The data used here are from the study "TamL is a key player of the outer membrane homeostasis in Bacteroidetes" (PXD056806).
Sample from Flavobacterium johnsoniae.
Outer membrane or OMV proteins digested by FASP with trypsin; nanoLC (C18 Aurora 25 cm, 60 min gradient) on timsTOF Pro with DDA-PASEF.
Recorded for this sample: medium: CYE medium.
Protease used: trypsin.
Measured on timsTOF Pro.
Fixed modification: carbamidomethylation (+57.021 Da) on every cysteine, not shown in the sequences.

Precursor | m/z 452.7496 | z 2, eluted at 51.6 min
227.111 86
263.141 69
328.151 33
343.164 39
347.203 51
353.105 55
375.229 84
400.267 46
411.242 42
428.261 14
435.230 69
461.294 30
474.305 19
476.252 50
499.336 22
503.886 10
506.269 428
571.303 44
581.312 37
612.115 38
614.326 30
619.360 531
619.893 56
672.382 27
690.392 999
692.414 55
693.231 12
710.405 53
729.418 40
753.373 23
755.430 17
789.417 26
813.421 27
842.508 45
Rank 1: DVAISRPF
How sure: secure, 98%
Could also be: n/a
Formula: C41H65N11O12; Calculated mass: 903.4814 Da; Matched intensity: 65%; Bond coverage: 4 of 7; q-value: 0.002; Protein match: DUF3078 domain-containing protein (SAMN05444388_101411, A0A1M5GH43); Location: 148-155; Neutral mass: 903.485 Da; Peptide ends: one end was not made by the enzyme
Fragment ions:
mz,ion
690.392,y(6)
619.360,y(5)
506.269,y(4)
263.141,y(2)
672.382,y(6)-18
428.261,internal AISR